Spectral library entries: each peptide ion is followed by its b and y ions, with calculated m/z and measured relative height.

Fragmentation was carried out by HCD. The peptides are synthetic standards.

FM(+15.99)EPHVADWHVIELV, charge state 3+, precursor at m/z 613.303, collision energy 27
(118.086, 32) [y1], (231.170, 16) [y2], (295.111, 5) [b2], (329.636, 6) [b5^2+], (360.213, 2) [y3], (379.171, 5) [b6^2+]
(414.689, 2) [b7^2+], (424.154, 6) [b3], (472.203, 1) [b8^2+], (633.772, 30) [b10^2+], (658.265, 4) [b5], (683.306, 33) [b11^2+]
(707.878, 4) [y12^2+], (739.848, 20) [b12^2+], (757.334, 2) [b6], (804.369, 100) [b13^2+], (845.917, 3) [y14^2+], (860.911, 33) [b14^2+]
(1010.531, 1) [y8], (1081.568, 1) [y9], (1129.477, 2) [b9], (1180.636, 1) [y10]

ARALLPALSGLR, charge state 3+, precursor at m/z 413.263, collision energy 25
(175.119, 6) [y1], (216.632, 3) [y4^2+], (228.146, 1) [b2], (263.179, 2) [b5^2+], (273.174, 5) [y5^2+], (288.203, 2) [y2]
(299.183, 1) [b3], (311.705, 31) [b6^2+], (345.224, 23) [y3], (347.224, 9) [b7^2+], (357.219, 56) [y7^2+], (403.766, 3) [b8^2+]
(412.267, 28) [b4], (413.761, 16) [y8^2+], (432.257, 91) [y4], (447.282, 1) [b9^2+], (525.351, 100) [b5], (545.341, 60) [y5]
(616.378, 38) [y6], (693.441, 69) [b7], (713.430, 25) [y7], (806.525, 4) [b8]

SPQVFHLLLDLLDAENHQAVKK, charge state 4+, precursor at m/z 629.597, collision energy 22
(147.113, 8) [y1], (185.092, 25) [b2], (348.677, 17) [b6^2+], (405.219, 41) [b7^2+], (412.219, 14) [b4], (461.761, 60) [b8^2+]
(512.780, 29) [y9^2+], (518.303, 39) [b9^2+], (531.958, 11) [y14^3+], (570.294, 37) [y10^2+], (575.816, 48) [b10^2+], (607.347, 16) [y16^3+]
(626.836, 75) [y11^2+], (632.358, 28) [b11^2+], (683.378, 22) [y12^2+], (688.900, 8) [b12^2+], (696.346, 10) [b6], (702.057, 39) [y18^3+]
(735.079, 49) [y19^3+], (740.891, 96) [y13^2+], (746.414, 18) [b13^2+], (777.766, 69) [y20^3+], (797.433, 100) [y14^2+], (853.975, 41) [y15^2+]
(922.515, 8) [b8]

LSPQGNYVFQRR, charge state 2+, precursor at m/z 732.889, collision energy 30
(175.119, 21) [y1], (201.123, 5) [b2], (483.256, 2) [b5], (520.275, 4) [y8^2+], (606.347, 1) [y4], (632.831, 100) [y10^2+]
(676.347, 26) [y11^2+], (705.415, 2) [y5], (868.479, 2) [y6], (1039.543, 2) [y8], (1264.655, 3) [y10], (1290.659, 11) [b11]

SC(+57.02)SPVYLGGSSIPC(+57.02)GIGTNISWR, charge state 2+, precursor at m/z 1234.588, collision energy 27
(175.119, 6) [y1], (248.070, 1) [b2], (335.102, 3) [b3], (361.198, 4) [y2], (432.155, 2) [b4], (448.230, 10) [y3]
(531.223, 6) [b5], (561.314, 2) [y4], (675.357, 3) [y5], (694.286, 8) [b6], (776.405, 3) [y6], (807.371, 14) [b7]
(833.426, 18) [y7], (864.392, 4) [b8], (921.413, 3) [b9], (946.510, 2) [y8], (969.481, 2) [y18^2+], (1003.532, 5) [y9]
(1008.445, 5) [b10], (1067.541, 8) [y20^2+], (1095.478, 3) [b11], (1111.057, 1) [y21^2+], (1163.563, 3) [y10], (1208.562, 10) [b12]
(1260.615, 100) [y11], (1373.699, 6) [y12], (1460.731, 7) [y13], (1465.645, 1) [b14], (1547.763, 4) [y14], (1604.785, 6) [y15]
(1635.750, 2) [b16], (1661.806, 24) [y16], (1774.891, 10) [y17]

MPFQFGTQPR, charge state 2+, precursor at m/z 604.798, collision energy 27
(175.119, 4) [y1], (229.101, 11) [b2], (272.172, 14) [y2], (376.169, 20) [b3], (400.230, 3) [y3], (417.217, 4) [y7^2+]
(490.751, 10) [y8^2+], (501.278, 4) [y4], (504.228, 15) [b4], (539.277, 100) [y9^2+], (558.299, 42) [y5], (651.296, 7) [b5]
(705.368, 64) [y6], (833.426, 41) [y7], (937.424, 3) [b8], (980.495, 44) [y8], (1077.548, 17) [y9]

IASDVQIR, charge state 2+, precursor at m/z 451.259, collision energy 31
(175.119, 9) [y1], (185.128, 24) [b2], (272.160, 1) [b3], (288.203, 4) [y2], (416.262, 10) [y3], (515.330, 40) [y4]
(614.314, 1) [b6], (630.357, 14) [y5], (717.389, 100) [y6], (788.426, 72) [y7]

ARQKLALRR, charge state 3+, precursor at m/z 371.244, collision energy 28
(175.119, 100) [y1], (228.146, 17) [b2], (258.174, 15) [y4^2+], (299.195, 27) [b5^2+], (334.714, 10) [b6^2+], (378.764, 9) [y6^2+]
(442.793, 29) [y7^2+], (444.304, 13) [y3], (469.306, 52) [b8^2+], (484.299, 42) [b4], (515.341, 16) [y4], (628.425, 10) [y5]

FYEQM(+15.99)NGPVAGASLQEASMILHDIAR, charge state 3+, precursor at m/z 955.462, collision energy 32
(175.119, 30) [y1], (246.156, 15) [y2], (306.167, 17) [y5^2+], (311.139, 64) [b2], (359.240, 48) [y3], (440.182, 27) [b3]
(474.267, 39) [y4], (484.771, 10) [y8^2+], (528.287, 12) [y9^2+], (568.240, 22) [b4], (611.326, 97) [y5], (628.327, 12) [y11^2+]
(715.276, 23) [b5], (724.410, 99) [y6], (792.414, 33) [y14^2+], (827.933, 19) [y15^2+], (837.494, 59) [y7], (856.443, 69) [y16^2+]
(891.962, 75) [y17^2+], (941.496, 11) [y18^2+], (968.535, 42) [y8], (990.023, 57) [y19^2+], (1018.533, 63) [y20^2+], (1055.567, 100) [y9]
(1075.555, 17) [y21^2+], (1126.604, 93) [y10], (1149.073, 21) [y22^2+], (1255.646, 74) [y11], (1383.705, 62) [y12], (1496.789, 18) [y13]
(1583.821, 34) [y14], (1711.880, 29) [y16]

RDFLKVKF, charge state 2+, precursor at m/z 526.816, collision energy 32
(166.086, 73) [y1], (294.181, 60) [y2], (380.229, 15) [b6^2+], (393.250, 9) [y3], (444.277, 81) [b7^2+], (532.288, 26) [b4]
(660.383, 100) [b5], (759.451, 92) [b6]